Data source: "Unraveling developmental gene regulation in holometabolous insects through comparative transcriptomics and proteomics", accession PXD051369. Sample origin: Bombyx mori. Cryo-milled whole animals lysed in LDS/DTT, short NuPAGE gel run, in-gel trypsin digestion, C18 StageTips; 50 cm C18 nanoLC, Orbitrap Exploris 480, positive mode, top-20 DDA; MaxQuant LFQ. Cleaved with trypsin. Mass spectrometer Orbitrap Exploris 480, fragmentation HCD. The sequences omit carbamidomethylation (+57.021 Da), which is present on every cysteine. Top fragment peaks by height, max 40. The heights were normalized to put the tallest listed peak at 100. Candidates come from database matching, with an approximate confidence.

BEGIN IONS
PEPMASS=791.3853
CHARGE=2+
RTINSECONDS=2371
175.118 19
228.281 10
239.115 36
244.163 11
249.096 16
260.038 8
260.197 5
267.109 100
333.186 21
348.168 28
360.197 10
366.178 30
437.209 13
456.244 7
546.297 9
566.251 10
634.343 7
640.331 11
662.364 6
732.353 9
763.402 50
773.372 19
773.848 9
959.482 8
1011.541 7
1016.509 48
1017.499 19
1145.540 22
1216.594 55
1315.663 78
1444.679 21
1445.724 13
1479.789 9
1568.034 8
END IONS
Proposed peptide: HEVAEGGENLSVGQR 99%
Chemical formula: C64H104N22O25 | Calculated mass: 1580.7543 Da | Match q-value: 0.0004 | Residues whose order the peaks leave open: G7-L10, S11-V12, G13-Q14
Explained peaks: 175.118 -> y1; 360.197 -> y3; 546.297 -> y5; 959.482 -> y9; 1016.509 -> y10; 1145.540 -> y11; 1216.594 -> y12; 1315.663 -> y13; 1444.679 -> y14; 267.109 -> b2; 366.178 -> b3; 437.209 -> b4; 566.251 -> b5; 249.096 -> b2-H2O; 348.168 -> b3-H2O; 239.115 -> a2